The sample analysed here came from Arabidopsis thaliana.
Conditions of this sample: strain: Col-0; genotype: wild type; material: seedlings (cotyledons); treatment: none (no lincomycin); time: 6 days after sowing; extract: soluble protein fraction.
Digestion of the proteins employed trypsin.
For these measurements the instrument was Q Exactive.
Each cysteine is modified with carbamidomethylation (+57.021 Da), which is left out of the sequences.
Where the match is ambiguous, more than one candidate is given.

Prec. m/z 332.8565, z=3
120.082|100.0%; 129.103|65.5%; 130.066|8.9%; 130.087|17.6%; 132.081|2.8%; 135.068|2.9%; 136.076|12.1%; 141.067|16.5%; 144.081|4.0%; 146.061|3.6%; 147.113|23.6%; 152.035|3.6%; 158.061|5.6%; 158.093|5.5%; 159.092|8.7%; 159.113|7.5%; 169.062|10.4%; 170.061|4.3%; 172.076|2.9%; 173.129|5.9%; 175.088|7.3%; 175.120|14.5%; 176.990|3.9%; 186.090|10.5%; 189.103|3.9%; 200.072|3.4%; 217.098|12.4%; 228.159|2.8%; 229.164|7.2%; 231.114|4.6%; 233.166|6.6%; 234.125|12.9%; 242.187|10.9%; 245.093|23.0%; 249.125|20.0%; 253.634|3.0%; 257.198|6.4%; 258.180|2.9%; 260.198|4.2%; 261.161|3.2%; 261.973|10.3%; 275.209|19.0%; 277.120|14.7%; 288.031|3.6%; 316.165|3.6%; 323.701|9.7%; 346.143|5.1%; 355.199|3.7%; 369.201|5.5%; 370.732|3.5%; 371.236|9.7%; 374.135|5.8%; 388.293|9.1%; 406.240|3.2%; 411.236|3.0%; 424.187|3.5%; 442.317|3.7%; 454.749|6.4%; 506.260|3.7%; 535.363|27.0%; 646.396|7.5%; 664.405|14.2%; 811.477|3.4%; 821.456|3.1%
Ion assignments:
y1 +K	147.11
y2 +K	275.21
y3 +L	388.29
y4 +F	535.36
y5 +E	664.41
y6 +F	811.48
y6 2+	406.24
b2 +AN	186.09
y1-H2O	129.10
y1-NH3	130.09
y2-H2O	257.20
y2-NH3	258.18
y5-H2O	646.40
y5-H2O 2+	323.70
y7-NH3 2+	454.75
b2-NH3	169.06
a2	158.09
internal-FL-CO	233.17
internal-LK	242.19
internal-FE-CO	249.13
internal-FL	261.16
internal-FE	277.12
internal-FEF	424.19
imm(F)	120.08
Plausible peptides:
1) ANFEFLKK	0.99
Chemical formula: C48H73N11O12; Calculated mass: 995.5440 Da; Bonds covered: 6 of 7; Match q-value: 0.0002; Precursor neutral mass: 995.548 Da